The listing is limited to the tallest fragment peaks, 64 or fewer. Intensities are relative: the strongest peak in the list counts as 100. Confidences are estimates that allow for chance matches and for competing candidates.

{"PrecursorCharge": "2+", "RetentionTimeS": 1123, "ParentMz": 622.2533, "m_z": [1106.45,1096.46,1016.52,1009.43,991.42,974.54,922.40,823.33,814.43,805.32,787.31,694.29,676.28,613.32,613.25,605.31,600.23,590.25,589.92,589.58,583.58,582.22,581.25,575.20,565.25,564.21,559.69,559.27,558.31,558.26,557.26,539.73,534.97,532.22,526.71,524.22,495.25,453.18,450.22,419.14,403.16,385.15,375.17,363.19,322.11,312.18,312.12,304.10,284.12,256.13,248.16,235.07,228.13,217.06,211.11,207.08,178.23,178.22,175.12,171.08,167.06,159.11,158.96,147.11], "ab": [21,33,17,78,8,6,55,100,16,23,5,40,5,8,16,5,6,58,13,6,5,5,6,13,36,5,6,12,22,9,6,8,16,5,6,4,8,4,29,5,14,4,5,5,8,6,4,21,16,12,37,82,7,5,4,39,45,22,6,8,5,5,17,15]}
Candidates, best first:
1) M[Oxidation]SSVEEDSDTK [firm]
Modified residues: oxidation on M1
Chemical formula: C47H78N12O25S
Calculated monoisotopic mass: 1242.4922 Da
Mass error: -0.1 ppm
Matched intensity: 65%
Backbone bonds with an ion: 10 of 10
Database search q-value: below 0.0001
Species: Mus musculus
Neutral mass: 1242.492 Da
Order not fixed by the main ion series: none
Peak labels:
y7 823.33
b2 235.07
y9 1009.43
precursor-CH4SO++ 590.25
y8 922.40
y6 694.29
a2 207.08
y2 248.16
y5 565.25
y10 1096.46
y4 450.22
y7-H2O 805.32
b3-H2O 304.10
precursor-H2O++ 613.25
y1 147.11
b4-H2O 403.16
y10-H2O++ 539.73
b3 322.11
b2-CH4SO 171.08
y9-H2O 991.42
b2-H2O 217.06
internal-DSDT 419.14
y6-H2O 676.28
y3 363.19

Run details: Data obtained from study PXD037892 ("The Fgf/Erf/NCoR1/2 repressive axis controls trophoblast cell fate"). organism=Mus musculus. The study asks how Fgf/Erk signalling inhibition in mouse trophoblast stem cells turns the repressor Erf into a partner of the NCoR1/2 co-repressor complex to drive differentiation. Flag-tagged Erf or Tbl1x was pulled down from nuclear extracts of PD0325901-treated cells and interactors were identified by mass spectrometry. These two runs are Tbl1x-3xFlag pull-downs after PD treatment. Sample conditions: strain: TSGFP trophoblast stem cell line; material: trophoblast stem cells; genotype: Tbl1x-3xFlag overexpression; treatment: PD0325901; dose: 3 µM; extract: anti-FLAG co-immunoprecipitation of nuclear extract, on-bead digest; method: Orbitrap Fusion Lumos. The digest was prepared with trypsin. The spectra were recorded with HCD fragmentation.